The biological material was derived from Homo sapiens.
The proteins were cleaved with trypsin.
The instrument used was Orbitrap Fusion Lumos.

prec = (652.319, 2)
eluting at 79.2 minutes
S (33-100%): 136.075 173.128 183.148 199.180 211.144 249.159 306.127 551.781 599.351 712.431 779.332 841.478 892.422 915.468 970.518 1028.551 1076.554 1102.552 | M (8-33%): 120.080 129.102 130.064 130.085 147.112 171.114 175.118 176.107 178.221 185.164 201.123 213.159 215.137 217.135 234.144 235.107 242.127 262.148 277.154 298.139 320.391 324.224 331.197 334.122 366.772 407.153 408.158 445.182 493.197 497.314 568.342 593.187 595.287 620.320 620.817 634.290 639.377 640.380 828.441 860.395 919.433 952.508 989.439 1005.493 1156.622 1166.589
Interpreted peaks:
| m/z | ion |
|---|---|
| 175.12 | y(1) +R |
| 599.35 | y(5) |
| 712.43 | y(6) +L |
| 841.48 | y(7) +E |
| 970.52 | y(8) +E |
| 334.12 | b(2) +M[+15.9949]W |
| 952.51 | y(8)-18 |
| 306.13 | a(2) |
| 620.32 | precursor-64^2 |
Top hit: M[+15.9949]WEELPEVVR
Estimated confidence: secure, 98%
Formula: C58H90N14O18S
Share of listed intensity explained: 23%
Backbone bonds with an ion: 5 of 9
Protein: D-beta-hydroxybutyrate dehydrogenase, mitochondrial (BDH1, Q02338)
Location: 260-269
Precursor neutral mass: 1302.623 Da